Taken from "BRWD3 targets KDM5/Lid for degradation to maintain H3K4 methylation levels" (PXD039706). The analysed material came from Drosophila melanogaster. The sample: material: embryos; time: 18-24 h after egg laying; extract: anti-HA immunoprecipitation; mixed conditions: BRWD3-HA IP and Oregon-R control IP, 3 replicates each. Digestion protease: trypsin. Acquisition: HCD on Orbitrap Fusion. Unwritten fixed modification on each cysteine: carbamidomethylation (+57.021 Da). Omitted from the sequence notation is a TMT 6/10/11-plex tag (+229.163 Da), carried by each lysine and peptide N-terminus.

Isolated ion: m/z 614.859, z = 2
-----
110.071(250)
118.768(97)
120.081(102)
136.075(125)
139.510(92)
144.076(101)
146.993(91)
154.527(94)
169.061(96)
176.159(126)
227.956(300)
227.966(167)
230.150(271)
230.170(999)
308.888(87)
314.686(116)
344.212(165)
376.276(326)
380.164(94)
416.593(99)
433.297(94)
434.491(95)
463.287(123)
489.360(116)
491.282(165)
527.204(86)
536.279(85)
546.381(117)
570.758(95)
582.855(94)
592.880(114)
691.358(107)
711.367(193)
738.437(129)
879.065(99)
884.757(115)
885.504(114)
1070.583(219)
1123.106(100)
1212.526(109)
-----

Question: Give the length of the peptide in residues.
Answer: It contains 7 residues.

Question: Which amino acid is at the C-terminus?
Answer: Lysine, i.e. K.

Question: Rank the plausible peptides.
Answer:
  NFYGAAK - strong, 95%

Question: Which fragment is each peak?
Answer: 120.081 F immonium, 136.075 Y immonium, 230.170 tag ion, 344.212 b1+, 376.276 y1+, 463.287 a2+, 491.282 b2+, 711.367 b4+, 738.437 y5+, 885.504 y6+

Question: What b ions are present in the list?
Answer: b1, b2 and b4.

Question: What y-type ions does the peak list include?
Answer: y1, y5 and y6.